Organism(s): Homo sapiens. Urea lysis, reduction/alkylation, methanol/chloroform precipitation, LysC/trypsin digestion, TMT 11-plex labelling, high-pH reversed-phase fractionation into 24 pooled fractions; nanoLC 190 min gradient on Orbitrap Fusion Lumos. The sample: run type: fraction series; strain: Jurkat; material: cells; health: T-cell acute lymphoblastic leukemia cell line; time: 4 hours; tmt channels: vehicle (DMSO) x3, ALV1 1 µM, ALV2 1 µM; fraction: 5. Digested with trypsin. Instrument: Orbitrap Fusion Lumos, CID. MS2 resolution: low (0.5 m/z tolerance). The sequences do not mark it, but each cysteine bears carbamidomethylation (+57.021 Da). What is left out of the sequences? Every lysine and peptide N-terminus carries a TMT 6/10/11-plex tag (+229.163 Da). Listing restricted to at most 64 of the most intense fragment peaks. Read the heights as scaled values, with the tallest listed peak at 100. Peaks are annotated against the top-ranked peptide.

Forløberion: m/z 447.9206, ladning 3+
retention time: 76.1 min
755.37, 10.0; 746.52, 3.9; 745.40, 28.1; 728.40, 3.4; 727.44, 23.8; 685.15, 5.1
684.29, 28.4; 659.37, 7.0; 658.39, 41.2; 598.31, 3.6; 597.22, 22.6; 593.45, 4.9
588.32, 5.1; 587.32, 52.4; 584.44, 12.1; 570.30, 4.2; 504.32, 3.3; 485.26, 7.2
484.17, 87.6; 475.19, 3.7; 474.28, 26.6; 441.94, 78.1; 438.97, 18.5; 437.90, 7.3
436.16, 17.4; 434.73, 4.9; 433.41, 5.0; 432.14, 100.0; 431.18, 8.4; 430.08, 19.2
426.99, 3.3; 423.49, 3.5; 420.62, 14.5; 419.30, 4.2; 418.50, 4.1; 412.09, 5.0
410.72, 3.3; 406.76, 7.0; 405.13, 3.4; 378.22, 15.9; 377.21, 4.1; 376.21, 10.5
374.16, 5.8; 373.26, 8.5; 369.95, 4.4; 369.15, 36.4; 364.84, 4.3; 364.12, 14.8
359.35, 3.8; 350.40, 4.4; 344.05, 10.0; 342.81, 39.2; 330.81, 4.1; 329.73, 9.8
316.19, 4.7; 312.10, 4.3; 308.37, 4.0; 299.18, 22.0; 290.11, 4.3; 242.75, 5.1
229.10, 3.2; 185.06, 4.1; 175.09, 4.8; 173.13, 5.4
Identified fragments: [(175.09, "y1 +R"), (312.10, "y2 +H"), (369.15, "y3 +G"), (484.17, "y4 +D"), (597.22, "y5 +L"), (684.29, "y6 +S"), (342.81, "y6^2"), (755.37, "y7 +A"), (378.22, "y7^2"), (434.73, "y8^2 +L"), (474.28, "b2 +PF"), (587.32, "b3 +L"), (658.39, "b4 +A"), (329.73, "b4^2"), (745.40, "b5 +S"), (373.26, "b5^2"), (430.08, "b6^2 +L"), (584.44, "b9^2 +DGH"), (727.44, "b5-H2O"), (299.18, "a1 or y5^2"), (441.94, "precursor-H2O^3"), (475.19, "b2+i"), (485.26, "y4+i"), (588.32, "b3+i"), (598.31, "y5+i"), (659.37, "b4+i"), (685.15, "y6+i"), (728.40, "b5-H2O+i"), (746.52, "b5+i")]
Best hit: PFLASLDGHR
Reliability: 0.99
Elemental formula: C58[13C]4H97N16[15N]O16
Mass error: -0.3 ppm
Intensity explained: 66%
Cleavages seen: 8 of 9
Protein match: DDB1- and CUL4-associated factor 13 (DCAF13, Q9NV06)
Location: 57-66
Taxon: Homo sapiens
Neutral mass: 1340.740 Da
Order not fixed by the main ion series: P1-F2